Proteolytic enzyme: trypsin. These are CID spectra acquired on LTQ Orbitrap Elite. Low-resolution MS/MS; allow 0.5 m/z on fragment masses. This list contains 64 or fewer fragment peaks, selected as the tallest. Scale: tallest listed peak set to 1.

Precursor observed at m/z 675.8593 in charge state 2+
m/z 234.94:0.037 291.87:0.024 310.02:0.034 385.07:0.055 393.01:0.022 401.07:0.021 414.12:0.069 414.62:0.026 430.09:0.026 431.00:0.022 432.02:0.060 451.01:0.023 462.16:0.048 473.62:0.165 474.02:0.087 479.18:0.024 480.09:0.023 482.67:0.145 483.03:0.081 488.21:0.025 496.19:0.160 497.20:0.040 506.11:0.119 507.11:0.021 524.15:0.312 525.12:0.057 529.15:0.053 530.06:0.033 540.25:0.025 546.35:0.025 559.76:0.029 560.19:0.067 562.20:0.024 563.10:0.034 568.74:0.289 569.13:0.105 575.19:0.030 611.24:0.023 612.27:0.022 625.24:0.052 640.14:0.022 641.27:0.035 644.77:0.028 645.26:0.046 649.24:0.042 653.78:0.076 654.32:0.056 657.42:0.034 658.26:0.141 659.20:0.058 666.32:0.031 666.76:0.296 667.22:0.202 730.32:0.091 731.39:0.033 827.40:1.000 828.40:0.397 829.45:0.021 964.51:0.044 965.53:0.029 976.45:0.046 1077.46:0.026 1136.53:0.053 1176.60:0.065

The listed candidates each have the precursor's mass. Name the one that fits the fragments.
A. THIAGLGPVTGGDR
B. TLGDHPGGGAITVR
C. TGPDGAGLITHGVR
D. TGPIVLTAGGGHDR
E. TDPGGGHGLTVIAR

Option: B; peptide: TLGDHPGGGAITVR. b and y ions that find a matching peak: 4 for A, 16 for B, 5 for C, 2 for D and 5 for E.

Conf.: confident
Interpreted peaks:
473.62  y10-H2O²⁺
482.67  y10²⁺
488.21  y4
496.19  a5
506.11  b5-H2O
507.11  b5-H2O 13C
524.15  b5
525.12  b5 13C
540.25  y11²⁺
568.74  y12²⁺
625.24  y13²⁺
666.76  p-H2O²⁺
730.32  y8
731.39  y8 13C
827.40  y9
828.40  y9 13C
964.51  y10
965.53  y10 13C
976.45  b11
1077.46  b12
1136.53  y12
1176.60  b13